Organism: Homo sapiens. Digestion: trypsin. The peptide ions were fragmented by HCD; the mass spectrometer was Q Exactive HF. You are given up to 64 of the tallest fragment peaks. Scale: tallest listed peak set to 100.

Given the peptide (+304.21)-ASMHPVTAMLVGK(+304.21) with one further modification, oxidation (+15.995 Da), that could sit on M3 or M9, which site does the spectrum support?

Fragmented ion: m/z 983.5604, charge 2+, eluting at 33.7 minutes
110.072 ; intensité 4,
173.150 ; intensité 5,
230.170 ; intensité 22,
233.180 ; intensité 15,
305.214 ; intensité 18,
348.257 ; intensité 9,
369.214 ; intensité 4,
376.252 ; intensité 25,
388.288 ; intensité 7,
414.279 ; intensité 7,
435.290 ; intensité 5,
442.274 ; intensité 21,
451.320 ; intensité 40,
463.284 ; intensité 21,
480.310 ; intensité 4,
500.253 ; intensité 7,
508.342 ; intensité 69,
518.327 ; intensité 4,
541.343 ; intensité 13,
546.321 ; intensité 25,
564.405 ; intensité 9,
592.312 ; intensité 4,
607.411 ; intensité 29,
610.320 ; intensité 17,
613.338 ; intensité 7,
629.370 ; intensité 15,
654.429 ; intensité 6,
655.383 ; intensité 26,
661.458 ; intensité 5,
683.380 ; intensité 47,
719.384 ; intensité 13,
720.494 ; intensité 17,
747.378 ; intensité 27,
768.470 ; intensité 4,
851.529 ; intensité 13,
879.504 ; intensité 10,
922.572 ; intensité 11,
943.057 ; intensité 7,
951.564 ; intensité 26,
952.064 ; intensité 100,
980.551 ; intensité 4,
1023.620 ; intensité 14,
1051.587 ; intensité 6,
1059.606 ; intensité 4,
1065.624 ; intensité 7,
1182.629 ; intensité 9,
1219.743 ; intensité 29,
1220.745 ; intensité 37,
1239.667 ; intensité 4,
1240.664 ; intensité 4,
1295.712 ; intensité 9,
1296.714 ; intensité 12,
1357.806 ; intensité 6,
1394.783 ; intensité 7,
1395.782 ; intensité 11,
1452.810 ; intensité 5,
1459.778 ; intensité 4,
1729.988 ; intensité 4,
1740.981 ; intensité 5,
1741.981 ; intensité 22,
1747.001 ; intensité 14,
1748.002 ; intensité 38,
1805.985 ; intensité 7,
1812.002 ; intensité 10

So it is M3: (+304.21)-ASM(+15.99)HPVTAMLVGK(+304.21). The ions b3 at 610.320, b4 at 747.378 and y9 at 1219.743 fit M3 and not M9.

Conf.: 99%
Assignments: 451.320 [y1], 508.342 [y2], 607.411 [y3], 720.494 [y4], 851.529 [y5], 922.572 [y6], 1023.620 [y7], 1219.743 [y9], 376.252 [b1], 463.284 [b2], 610.320 [b3], 747.378 [b4], 546.321 [b3-64], 592.312 [b3-18], 683.380 [b4-64], 879.504 [b6-64], 980.551 [b7-64], 1051.587 [b8-64], 1182.629 [b9-64], 1295.712 [b10-64], 1394.783 [b11-64], 348.257 [a1], 435.290 [a2], 719.384 [a4], 951.564 [prec-64(2+)], 369.214 [internal PVTA], 500.253 [internal PVTAM], 613.338 [internal PVTAML], 110.072 [imm(H)], 305.214 [intact tag], 1220.745 [y9 isotope], 1296.714 [b10-64 isotope], 1395.782 [b11-64 isotope]